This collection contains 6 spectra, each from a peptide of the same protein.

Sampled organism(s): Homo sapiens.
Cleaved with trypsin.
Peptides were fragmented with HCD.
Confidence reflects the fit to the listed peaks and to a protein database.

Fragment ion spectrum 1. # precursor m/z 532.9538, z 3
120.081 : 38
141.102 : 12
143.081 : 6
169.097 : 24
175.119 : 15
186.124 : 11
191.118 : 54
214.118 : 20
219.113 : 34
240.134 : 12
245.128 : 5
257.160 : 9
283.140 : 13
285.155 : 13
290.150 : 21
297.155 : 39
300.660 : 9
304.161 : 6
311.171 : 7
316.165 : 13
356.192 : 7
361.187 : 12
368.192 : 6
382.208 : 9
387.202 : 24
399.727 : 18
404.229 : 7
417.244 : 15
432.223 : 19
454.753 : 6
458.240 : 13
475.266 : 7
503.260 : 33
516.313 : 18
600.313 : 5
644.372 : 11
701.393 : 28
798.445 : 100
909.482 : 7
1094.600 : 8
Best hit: AFAAAAPAQPGQVLER
Confidence in the match: 99%
Alternative assignments: none in contention
Peak identities:
  120.081 imm. F
  141.102 int. AP-CO
  143.081 int. AA
  169.097 int. AP
  175.119 y1
  191.118 a2
  214.118 int. AAA
  219.113 b2
  240.134 int. AAP
  283.140 int. QPG
  285.155 int. GQV
  290.150 b3
  297.155 int. PAQ
  304.161 y2
  311.171 int. AAAP
  361.187 b4
  368.192 int. APAQ
  382.208 int. PGQV
  399.727 y7^2
  404.229 a5
  417.244 y3
  432.223 b5
  454.753 y8-H2O^2
  475.266 a6
  503.260 b6
  516.313 y4
  600.313 b7
  644.372 y5
  701.393 y6
  798.445 y7
  909.482 y8-NH3
  1094.600 y10

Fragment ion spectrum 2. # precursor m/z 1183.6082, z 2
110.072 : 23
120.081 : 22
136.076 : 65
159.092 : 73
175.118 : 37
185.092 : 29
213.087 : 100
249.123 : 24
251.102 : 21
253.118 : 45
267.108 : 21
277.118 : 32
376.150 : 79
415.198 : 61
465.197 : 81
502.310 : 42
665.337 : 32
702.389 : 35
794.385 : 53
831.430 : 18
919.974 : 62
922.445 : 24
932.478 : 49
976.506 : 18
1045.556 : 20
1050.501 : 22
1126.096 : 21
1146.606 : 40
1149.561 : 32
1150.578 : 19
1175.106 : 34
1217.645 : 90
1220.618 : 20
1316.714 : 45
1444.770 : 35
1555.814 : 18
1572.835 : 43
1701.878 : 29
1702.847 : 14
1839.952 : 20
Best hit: DLWIHEQQVATLTEAEAQKR
Confidence in the match: 99%
Alternative assignments: none in contention
Peak identities:
  110.072 imm. H
  159.092 imm. W
  175.118 y1
  267.108 int. HE
  415.198 b3
  502.310 y4
  665.337 b5
  702.389 y6
  794.385 b6
  831.430 y7
  919.974 y16^2
  922.445 b7
  932.478 y8
  976.506 y17^2
  1045.556 y9
  1050.501 b8
  1126.096 y19^2
  1146.606 y10
  1149.561 b9
  1175.106 parent-NH3^2
  1217.645 y11
  1220.618 b10
  1316.714 y12
  1444.770 y13
  1555.814 y14-NH3
  1572.835 y14
  1701.878 y15

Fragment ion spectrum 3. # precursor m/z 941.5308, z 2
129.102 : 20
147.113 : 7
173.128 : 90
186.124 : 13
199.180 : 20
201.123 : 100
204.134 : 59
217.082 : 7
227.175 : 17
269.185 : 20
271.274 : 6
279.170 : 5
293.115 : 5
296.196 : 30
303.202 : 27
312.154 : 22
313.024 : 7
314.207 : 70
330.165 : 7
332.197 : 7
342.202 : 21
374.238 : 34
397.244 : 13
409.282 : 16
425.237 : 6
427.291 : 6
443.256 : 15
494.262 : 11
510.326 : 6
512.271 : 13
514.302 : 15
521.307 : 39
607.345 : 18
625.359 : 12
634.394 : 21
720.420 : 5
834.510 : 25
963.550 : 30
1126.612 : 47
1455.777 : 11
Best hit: SILLDTLYESIIFAVGK
Confidence in the match: 99%
Alternative assignments: none in contention
Peak identities:
  129.102 y1-H2O
  147.113 y1
  173.128 a2
  186.124 y2-H2O
  199.180 int. IL-CO
  201.123 b2
  204.134 y2
  217.082 int. DT
  227.175 int. IL
  293.115 int. YE
  296.196 b3-H2O
  303.202 y3
  312.154 int. LDT-H2O
  314.207 b3
  330.165 int. LDT
  332.197 int. IFA
  342.202 int. LLD
  374.238 y4
  409.282 b4-H2O
  427.291 b4
  521.307 y5
  625.359 b6-H2O
  634.394 y6
  834.510 y8
  963.550 y9
  1126.612 y10
  1455.777 y13

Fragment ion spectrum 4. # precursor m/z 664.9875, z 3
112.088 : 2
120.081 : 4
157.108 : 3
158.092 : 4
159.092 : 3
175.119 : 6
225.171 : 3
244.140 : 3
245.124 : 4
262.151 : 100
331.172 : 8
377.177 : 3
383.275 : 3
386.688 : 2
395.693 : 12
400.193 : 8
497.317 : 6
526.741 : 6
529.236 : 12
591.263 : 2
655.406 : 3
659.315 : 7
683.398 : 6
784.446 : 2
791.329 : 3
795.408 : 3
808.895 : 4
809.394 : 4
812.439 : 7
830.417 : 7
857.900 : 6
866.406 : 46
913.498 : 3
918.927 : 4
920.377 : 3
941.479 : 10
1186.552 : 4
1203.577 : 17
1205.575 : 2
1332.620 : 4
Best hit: RLLNWEEFDEQRDSR
Confidence in the match: 99%
Alternative assignments: none in contention
Peak identities:
  112.088 imm. R-NH3
  120.081 imm. F
  157.108 y1-H2O
  158.092 y1-NH3
  159.092 imm. W
  175.119 y1
  244.140 y2-H2O
  245.124 y2-NH3
  262.151 y2
  331.172 y5^2
  377.177 y3
  383.275 b3
  386.688 y6-H2O^2
  395.693 y6^2
  400.193 int. QRD
  497.317 b4
  526.741 y8^2
  529.236 int. DEQR
  591.263 y9^2
  655.406 a5
  659.315 parent-NH3^3
  683.398 b5
  784.446 a6
  795.408 b6-NH3
  808.895 b12^2
  809.394 b12^2 M+1
  812.439 b6
  857.900 b13-NH3^2
  866.406 b13^2
  918.927 y14^2
  941.479 b7
  1186.552 b9-NH3
  1203.577 b9
  1332.620 b10

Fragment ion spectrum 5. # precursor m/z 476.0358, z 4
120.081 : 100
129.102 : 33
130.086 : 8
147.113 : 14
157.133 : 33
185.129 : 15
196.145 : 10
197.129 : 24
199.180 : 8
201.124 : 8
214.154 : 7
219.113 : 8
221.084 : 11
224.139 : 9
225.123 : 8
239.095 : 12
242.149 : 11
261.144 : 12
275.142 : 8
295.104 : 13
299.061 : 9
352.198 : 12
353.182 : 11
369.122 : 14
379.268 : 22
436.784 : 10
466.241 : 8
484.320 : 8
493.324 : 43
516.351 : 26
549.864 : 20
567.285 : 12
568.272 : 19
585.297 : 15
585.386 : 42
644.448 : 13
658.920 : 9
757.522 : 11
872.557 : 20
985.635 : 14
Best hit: QIQNTFAILDLKLQKK
Confidence in the match: 99%
Alternative assignments: none in contention
Peak identities:
  120.081 imm. F
  129.102 y1-H2O
  130.086 y1-NH3
  147.113 y1
  157.133 int. AI-CO
  185.129 int. AI
  214.154 a2
  219.113 int. FA
  224.139 b2-H2O
  225.123 b2-NH3
  242.149 b2
  352.198 b3-H2O
  353.182 b3-NH3
  379.268 y6^2
  436.784 y7^2
  466.241 b4-H2O
  484.320 y8-H2O^2
  493.324 y8^2
  516.351 y4
  549.864 y9^2
  567.285 b5-H2O
  568.272 b5-NH3
  585.297 b5
  585.386 y10^2
  644.448 y5
  658.920 y11^2
  757.522 y6
  872.557 y7
  985.635 y8

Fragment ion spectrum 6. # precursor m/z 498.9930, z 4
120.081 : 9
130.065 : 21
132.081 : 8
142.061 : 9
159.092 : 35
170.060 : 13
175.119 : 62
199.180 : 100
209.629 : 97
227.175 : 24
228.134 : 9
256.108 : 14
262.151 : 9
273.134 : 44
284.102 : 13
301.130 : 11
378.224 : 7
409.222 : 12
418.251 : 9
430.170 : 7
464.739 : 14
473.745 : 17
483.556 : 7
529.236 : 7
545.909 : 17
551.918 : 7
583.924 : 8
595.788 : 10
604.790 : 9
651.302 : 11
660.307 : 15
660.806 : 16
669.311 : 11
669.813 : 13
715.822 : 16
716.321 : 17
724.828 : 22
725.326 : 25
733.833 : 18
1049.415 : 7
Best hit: LLNWEEFDEQRDSRR
Confidence in the match: 99%
Alternative assignments: none in contention
Peak identities:
  120.081 imm. F
  159.092 imm. W
  175.119 y1
  199.180 a2
  209.629 y3^2
  227.175 b2
  228.134 int. LN
  273.134 int. NW-CO
  301.130 int. NW
  409.222 y6^2
  418.251 y3
  430.170 int. NWE
  464.739 y7-H2O^2
  473.745 y7^2
  529.236 int. DEQR
  595.788 y9-H2O^2
  604.790 y9^2
  660.307 y10-H2O^2
  660.806 y10-H2O^2 M+1
  669.311 y10^2
  669.813 y10^2 M+1
  724.828 y11-H2O^2
  725.326 y11-NH3^2
  733.833 y11^2

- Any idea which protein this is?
  Uncharacterized protein C8orf74 (C8orf74, Q6P047).

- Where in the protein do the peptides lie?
  RLLNWEEFDEQRDSR (26-40), LLNWEEFDEQRDSRR (27-41), SILLDTLYESIIFAVGK (42-58), DLWIHEQQVATLTEAEAQKR (160-179), AFAAAAPAQPGQVLER (200-215), QIQNTFAILDLKLQKK (240-255).

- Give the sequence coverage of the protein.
  29% coverage, from 85 of 294 residues.